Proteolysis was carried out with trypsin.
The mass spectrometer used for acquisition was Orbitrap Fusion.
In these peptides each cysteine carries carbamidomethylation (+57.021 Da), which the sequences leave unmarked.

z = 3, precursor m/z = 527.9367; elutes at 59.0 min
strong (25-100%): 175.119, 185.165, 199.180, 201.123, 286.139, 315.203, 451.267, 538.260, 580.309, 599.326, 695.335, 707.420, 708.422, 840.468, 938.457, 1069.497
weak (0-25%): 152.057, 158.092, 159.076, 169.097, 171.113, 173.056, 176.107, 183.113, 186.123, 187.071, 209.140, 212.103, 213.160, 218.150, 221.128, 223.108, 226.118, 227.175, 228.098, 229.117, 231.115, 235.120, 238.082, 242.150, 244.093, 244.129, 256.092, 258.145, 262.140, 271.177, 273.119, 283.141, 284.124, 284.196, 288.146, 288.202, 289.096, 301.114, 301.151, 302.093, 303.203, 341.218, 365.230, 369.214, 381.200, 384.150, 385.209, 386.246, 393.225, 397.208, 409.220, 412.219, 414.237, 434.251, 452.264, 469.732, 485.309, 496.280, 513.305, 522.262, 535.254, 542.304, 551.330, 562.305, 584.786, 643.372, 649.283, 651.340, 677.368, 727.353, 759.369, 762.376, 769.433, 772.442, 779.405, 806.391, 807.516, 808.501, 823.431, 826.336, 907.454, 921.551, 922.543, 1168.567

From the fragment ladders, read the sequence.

The precursor appears at m/z 527.9367 with charge 3+; its neutral mass is 1580.788 Da.

y series, read from the C-terminus, beginning at water plus a proton (19.018):
y1 175.119: +156.101 = R
y2 288.202: +113.083 = L/I
y3 451.267: +163.065 = Y
y4 580.309: +129.042 = E
y5 695.335: +115.026 = D
y6 823.431: +128.096 = K
y7 938.457: +115.026 = D
y8 1069.497: +131.040 = M
y9 1168.567: +99.070 = V
Delta mass, final y ion to intact peptide (MH+): 413.23 = a stretch of undetermined residues

In the b series, reading runs from the N-terminus and begins at a proton (1.007):
b2 186.123: +185.116 = a gap, perhaps G + K
b3 301.151: +115.028 = D
b4 414.237: +113.086 = L/I
b5 513.305: +99.068 = V
b7 759.369: +246.064 = a gap, perhaps D + M

Together the steps give [185.116]DLVMDKDEYLR, with each open stretch written as its mass. L stands for leucine or isoleucine, which have the same mass.

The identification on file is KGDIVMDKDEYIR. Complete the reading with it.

KG accounts for the 185.116 gap (calc. 185.116).
Whole peptide: calculated 1580.787 Da, measured 1580.788.

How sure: 99%
Annotated peaks: y1-17 = 158.092; b2-17 = 169.097; y1 = 175.119; b2 = 186.123; y2-17 = 271.177; b3-18 = 283.141; b3-17 = 284.124; int. GDI = 286.139; y2 = 288.202; b3 = 301.151; int. GDIV = 385.209; b4-17 = 397.208; y6(2+) = 412.219; b4 = 414.237; y3 = 451.267; y7(2+) = 469.732; a5 = 485.309; b5-17 = 496.280; b5 = 513.305; p-17(3+) = 522.262; y8(2+) = 535.254; y4 = 580.309; y9(2+) = 584.786; y5 = 695.335; y12(2+) = 727.353; b7 = 759.369; y6 = 823.431; y7 = 938.457; y8 = 1069.497; y9 = 1168.567